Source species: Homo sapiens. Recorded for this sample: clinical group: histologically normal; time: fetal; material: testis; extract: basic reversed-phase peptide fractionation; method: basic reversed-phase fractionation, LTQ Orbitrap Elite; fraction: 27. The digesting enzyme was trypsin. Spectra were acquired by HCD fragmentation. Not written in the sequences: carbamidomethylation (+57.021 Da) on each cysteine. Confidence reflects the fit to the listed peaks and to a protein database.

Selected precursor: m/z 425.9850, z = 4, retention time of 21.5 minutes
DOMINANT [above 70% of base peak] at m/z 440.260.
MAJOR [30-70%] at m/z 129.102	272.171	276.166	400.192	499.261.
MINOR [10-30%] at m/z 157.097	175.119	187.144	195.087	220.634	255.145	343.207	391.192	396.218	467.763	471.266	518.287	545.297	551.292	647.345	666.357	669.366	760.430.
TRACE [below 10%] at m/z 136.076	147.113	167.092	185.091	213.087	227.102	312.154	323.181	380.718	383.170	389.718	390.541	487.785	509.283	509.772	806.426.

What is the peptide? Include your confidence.
(+43.01)-RAEVLGHKTPEPAPR - 99%

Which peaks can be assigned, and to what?
mz,ion
440.260,y4
499.261,b4
400.192,b3
272.171,y2
175.119,y1
255.145,y2-NH3
220.634,y4^2
467.763,b8^2
518.287,b9^2
343.207,y3
545.297,y10^2
669.366,b6
471.266,a4
666.357,y6
551.292,y5-H2O
195.087,internal-GH
167.092,internal-GH-CO
323.181,internal-GHK
227.102,internal-PE
509.283,b9-H2O^2
509.772,b9-NH3^2
806.426,b7
383.170,b3-NH3